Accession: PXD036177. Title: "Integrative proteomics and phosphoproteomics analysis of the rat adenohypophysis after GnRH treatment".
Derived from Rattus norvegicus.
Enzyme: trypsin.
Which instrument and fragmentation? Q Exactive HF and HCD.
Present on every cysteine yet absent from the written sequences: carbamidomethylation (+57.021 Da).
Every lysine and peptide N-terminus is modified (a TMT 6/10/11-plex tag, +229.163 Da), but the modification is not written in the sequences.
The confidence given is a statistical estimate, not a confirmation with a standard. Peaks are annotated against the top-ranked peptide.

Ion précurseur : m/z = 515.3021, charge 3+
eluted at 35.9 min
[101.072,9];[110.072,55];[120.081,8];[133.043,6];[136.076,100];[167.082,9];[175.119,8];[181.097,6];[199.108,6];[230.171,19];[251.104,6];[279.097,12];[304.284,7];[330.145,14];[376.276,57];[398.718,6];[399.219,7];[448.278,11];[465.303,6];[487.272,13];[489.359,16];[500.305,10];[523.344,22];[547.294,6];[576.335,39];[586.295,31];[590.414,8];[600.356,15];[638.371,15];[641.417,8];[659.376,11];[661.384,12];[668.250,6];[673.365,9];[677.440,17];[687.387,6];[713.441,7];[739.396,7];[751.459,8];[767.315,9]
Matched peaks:
136.076,imm(Y)
376.276,y1
576.335,b3
230.171,tag ion
677.440,y4
489.359,y2
448.278,b2
101.072,imm(Q)
120.081,imm(F)
590.414,y3
739.396,b4
Putative peptide: FAQYQSTIK
ID confidence: confident, 99%
Mods: only the fixed ones
Molecular formula: C66[13C]8H116N14[15N]2O19
Explained intensity: 47%
Cleavages seen: 7 of 8
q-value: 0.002
Protein match: Golgin subfamily A member 4 (Golga4, Q5U4E6)
Position in protein: 1494-1502
Taxon: Rattus norvegicus
Precursor neutral mass: 1542.884 Da
Stretches of unproven order: F1-A2